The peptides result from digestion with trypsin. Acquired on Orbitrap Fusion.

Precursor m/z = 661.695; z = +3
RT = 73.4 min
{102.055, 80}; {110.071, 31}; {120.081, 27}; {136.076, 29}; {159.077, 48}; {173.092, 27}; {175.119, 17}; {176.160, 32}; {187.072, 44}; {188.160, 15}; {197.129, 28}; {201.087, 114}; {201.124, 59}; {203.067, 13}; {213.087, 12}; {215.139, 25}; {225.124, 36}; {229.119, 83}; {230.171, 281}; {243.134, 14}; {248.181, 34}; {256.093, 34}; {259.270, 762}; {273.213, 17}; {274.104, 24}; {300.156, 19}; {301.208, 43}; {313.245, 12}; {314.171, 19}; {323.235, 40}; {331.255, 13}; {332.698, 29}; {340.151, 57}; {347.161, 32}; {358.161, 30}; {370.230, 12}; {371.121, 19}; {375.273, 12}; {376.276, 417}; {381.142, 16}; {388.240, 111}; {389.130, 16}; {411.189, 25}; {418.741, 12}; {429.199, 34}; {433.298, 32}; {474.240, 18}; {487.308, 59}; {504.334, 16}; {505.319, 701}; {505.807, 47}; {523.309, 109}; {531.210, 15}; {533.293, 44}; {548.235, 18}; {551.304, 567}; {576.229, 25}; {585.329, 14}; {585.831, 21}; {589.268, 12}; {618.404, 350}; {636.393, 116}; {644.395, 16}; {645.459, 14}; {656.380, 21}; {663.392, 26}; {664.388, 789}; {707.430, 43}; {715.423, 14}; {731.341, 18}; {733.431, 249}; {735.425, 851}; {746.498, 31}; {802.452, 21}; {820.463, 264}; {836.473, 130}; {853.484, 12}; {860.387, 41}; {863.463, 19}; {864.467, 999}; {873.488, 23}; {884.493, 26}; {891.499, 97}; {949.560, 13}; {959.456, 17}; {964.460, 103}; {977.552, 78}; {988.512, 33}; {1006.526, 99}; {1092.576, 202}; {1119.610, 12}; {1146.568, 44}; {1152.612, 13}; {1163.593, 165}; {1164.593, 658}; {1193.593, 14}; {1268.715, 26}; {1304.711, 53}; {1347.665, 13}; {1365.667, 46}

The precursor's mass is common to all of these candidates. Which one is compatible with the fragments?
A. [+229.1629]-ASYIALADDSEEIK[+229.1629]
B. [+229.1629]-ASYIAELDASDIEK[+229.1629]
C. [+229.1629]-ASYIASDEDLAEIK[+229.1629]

[+229.1629]-ASYIAELDASDIEK[+229.1629], listed as B. How many b and y ions match? 8 for A, 17 for B and 8 for C.

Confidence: firm, 99%
Explained peaks:
b6: 864.47
b5: 735.43
b4: 664.39
y2: 505.32
b3: 551.30
y1: 376.28
y3: 618.40
whole tag: 230.17
y5: 820.46
y4: 733.43
b8: 1092.58
a6: 836.47
a4: 636.39
int(AE): 201.09
b2: 388.24
a3: 523.31
y7: 1006.53
y6: 891.50
int(LD): 229.12
immonium E: 102.06
b7: 977.55
y2-H2O: 487.31
int(LD-CO): 201.12
int(ELD-H2O): 340.15
int(AS): 159.08
b11: 1365.67
b3-H2O: 533.29
int(DA): 187.07
a5: 707.43
b1: 301.21
int(EL-H2O): 225.12
int(DAS-H2O): 256.09
int(AELD): 429.20
y7-H2O: 988.51
int(ELD): 358.16
immonium Y: 136.08
int(AE-CO): 173.09
int(EL-CO): 215.14
int(DAS): 274.10
y6-H2O: 873.49
y5-H2O: 802.45
int(IAE): 314.17
int(LDA): 300.16
a1: 273.21
int(DASD): 389.13
y4-H2O: 715.42
int(EL): 243.13
int(SD): 203.07
a7: 949.56
b11-H2O: 1347.67
b2-H2O: 370.23
y8: 1119.61